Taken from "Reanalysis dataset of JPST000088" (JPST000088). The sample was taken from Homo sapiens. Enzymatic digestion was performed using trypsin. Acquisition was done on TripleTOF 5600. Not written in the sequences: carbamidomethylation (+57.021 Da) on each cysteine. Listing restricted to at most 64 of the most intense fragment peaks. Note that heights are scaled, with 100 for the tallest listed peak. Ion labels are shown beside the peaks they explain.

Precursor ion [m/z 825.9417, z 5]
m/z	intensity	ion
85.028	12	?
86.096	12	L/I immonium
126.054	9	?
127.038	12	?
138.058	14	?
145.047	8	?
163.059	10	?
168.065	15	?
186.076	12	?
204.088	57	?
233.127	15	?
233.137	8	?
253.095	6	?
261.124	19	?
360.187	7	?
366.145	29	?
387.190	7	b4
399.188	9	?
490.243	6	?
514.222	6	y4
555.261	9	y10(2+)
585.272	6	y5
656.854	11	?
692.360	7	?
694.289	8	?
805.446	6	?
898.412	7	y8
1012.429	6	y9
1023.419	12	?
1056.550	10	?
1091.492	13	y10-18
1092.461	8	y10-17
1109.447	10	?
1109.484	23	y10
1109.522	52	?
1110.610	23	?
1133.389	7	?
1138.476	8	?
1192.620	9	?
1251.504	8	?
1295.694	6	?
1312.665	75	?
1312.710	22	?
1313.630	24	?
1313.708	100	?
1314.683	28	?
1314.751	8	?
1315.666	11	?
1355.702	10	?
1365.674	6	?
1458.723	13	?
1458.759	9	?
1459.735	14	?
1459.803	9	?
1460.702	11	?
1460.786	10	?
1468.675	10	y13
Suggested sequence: IGDTCDNNQDIDEDGHQNNLDNCPYVPNANQADHDK, probability 0.60